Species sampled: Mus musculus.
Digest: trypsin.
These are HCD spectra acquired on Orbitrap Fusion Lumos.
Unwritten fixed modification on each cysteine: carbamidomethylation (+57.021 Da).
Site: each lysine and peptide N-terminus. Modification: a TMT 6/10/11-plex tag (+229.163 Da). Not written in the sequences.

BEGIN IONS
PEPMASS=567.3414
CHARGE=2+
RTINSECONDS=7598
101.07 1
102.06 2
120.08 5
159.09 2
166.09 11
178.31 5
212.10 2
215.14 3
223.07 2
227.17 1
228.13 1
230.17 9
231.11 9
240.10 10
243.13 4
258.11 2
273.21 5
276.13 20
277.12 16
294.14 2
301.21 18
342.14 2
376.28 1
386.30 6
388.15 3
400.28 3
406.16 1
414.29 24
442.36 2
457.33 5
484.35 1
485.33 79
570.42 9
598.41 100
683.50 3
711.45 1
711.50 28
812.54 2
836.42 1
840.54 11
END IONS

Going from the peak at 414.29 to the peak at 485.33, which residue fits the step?
Gap 71.04: alanine (A), residue mass 71.04.

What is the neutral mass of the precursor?
1132.668 Da, found by subtracting 1.00728 from the m/z and multiplying the difference by 2.

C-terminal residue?
F, phenylalanine.

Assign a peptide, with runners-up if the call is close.
AIALLEQF
Confidence: 99%
Next best: none found

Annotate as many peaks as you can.
101.07 (imm. Q); 102.06 (imm. E); 120.08 (imm. F); 166.09 (y1); 215.14 (int. LE-CO); 227.17 (int. LL); 230.17 (intact tag); 240.10 (int. EQ-H2O); 243.13 (int. LE); 258.11 (int. EQ); 273.21 (a1); 276.13 (y2-H2O); 277.12 (y2-NH3); 294.14 (y2); 301.21 (b1); 386.30 (a2); 406.16 (y3-NH3); 414.29 (b2); 457.33 (a3); 485.33 (b3); 570.42 (a4); 598.41 (b4); 683.50 (a5); 711.50 (b5); 812.54 (a6); 840.54 (b6)

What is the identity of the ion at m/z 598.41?
Ion: b4. m/z: 598.41. Corresponds to the first 4 residues (AIAL), charge 1+.

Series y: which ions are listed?
y1 and y2.

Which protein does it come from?
Carboxylesterase 1F (Ces1f, Q91WU0), residues 376 to 383.